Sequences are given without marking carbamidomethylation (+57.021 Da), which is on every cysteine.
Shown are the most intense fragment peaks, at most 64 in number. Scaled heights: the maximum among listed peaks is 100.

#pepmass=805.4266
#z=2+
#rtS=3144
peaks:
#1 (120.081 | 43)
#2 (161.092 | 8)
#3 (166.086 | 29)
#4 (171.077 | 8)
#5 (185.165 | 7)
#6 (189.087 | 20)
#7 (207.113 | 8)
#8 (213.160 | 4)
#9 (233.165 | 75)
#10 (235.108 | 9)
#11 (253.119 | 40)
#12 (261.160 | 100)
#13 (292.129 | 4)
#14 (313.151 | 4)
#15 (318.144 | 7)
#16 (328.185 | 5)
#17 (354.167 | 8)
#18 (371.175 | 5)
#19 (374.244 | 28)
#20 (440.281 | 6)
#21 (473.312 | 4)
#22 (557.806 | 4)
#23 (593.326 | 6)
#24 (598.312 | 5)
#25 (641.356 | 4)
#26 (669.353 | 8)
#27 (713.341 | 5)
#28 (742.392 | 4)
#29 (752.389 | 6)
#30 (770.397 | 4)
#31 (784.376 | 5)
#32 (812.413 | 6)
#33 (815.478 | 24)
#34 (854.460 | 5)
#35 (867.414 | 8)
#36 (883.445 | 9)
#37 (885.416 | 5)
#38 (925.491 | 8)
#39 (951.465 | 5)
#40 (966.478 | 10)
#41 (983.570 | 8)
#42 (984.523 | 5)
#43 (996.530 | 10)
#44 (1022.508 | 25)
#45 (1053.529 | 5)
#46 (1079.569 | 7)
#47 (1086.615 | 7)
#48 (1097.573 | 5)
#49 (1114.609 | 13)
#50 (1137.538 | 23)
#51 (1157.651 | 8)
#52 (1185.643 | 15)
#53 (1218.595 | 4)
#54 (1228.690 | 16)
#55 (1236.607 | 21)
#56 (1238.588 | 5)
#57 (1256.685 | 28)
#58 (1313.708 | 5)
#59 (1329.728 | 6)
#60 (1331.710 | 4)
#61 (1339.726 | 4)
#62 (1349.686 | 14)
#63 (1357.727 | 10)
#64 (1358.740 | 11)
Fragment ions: {"166.086": "y1", "253.119": "y2", "354.167": "y3", "951.465": "y9", "1022.508": "y10", "1137.538": "y11", "1236.607": "y12", "1349.686": "y13", "261.160": "b2", "374.244": "b3", "473.312": "b4", "815.478": "b7", "983.570": "b9", "1114.609": "b10", "557.806": "b10^2+", "1185.643": "b11", "593.326": "b11^2+", "1256.685": "b12", "1357.727": "b13", "235.108": "y2-18", "1218.595": "y12-18", "1097.573": "b10-17", "1339.726": "b13-18", "233.165": "a2", "1086.615": "a10", "1157.651": "a11", "1228.690": "a12", "1329.728": "a13", "161.092": "TS-28 internal", "171.077": "TS-18 internal", "185.165": "IV-28 internal", "189.087": "TS internal", "213.160": "IV internal", "328.185": "IVD internal", "371.175": "PAMA internal", "120.081": "immonium F", "1358.740": "b13 isotope"}
Sequence: LFIVDARPAMAATSF
Posterior probability: 0.99
Chemical formula: C74H116N18O20S
Error: +3.3 ppm
Matched intensity: 80%
Stretches of unproven order: L1-F2, P8-A9

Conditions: Organism of origin: Homo sapiens. MS/MS fragmentation: HCD.